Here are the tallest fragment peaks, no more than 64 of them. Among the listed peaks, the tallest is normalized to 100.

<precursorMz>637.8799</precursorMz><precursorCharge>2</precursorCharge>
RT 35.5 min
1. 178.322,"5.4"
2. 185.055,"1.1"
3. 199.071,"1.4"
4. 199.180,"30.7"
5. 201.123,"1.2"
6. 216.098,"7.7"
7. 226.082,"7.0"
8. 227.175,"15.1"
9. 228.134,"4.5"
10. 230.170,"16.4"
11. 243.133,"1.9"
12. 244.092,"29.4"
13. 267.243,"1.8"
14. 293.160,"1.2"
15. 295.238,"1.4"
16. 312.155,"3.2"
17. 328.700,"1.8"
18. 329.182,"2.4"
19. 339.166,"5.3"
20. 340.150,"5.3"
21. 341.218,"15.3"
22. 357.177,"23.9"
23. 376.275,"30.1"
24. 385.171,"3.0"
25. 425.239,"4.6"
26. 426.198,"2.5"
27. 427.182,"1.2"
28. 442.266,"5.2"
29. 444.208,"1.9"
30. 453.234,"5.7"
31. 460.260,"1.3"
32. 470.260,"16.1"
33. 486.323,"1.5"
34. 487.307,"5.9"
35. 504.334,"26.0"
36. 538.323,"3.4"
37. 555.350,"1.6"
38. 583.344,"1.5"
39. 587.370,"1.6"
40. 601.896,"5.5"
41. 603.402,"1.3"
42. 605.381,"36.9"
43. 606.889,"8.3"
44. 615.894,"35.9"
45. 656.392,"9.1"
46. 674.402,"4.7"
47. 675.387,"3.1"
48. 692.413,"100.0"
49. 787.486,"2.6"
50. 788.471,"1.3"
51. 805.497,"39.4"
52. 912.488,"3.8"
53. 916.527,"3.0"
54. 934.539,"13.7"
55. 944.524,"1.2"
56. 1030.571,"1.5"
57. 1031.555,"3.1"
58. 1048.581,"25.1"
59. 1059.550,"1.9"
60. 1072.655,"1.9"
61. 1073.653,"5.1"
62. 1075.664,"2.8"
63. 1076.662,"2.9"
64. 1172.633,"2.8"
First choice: LINELSTQK(+229.16) 99%
Modifications: a TMT 6/10/11-plex tag on K9 | Elemental formula: C53[13C]4H100N13[15N]O18 | Precursor error: +0.6 ppm | Share of listed intensity explained: 80% | Bond coverage: 7 of 8 | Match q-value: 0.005 | Species: Mus musculus | Measured neutral mass: 1273.745 Da
Ions assigned: y1 (376.275), y2 (504.334), y3 (605.381), y4 (692.413), y5 (805.497), y6 (934.539), y7 (1048.581), b2 (227.175), b3 (341.218), b4 (470.260), b5 (583.344), y2-H2O (486.323), y2-NH3 (487.307), y3-H2O (587.370), y4-H2O (674.402), y4-NH3 (675.387), y5-H2O (787.486), y5-NH3 (788.471), y6-H2O (916.527), y7-H2O (1030.571), y7-NH3 (1031.555), b4-NH3 (453.234), a2 (199.180), a4 (442.266), a5 (555.350), internal LS (201.123), internal NE-CO (216.098), internal NE-H2O (226.082), internal IN (228.134), internal EL (243.133), internal NE (244.092), internal INE-H2O (339.166), internal INE (357.177), internal NELS (444.208), intact tag (230.170)

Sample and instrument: The specimen is from Mus musculus. Tissue proteins extracted, trypsin digested, TMT 10-plex labeled and pooled; acetyl-lysine immunoaffinity enrichment, then TiO2 phosphopeptide enrichment of flow-through; 2D nanoLC-MS/MS on Dionex UltiMate 3000 with Orbitrap Fusion Lumos, MS2 quantification. Conditions of this sample: strain: C57BL/6J; material: quadriceps muscle; extract: TiO2 phosphopeptide enrichment (acetyl-lysine flow-through); sex: female; mixed groups: young, aged, aged + Corylin, pooled reference. Protein cleavage by trypsin. Acquisition instrument: Orbitrap Fusion Lumos.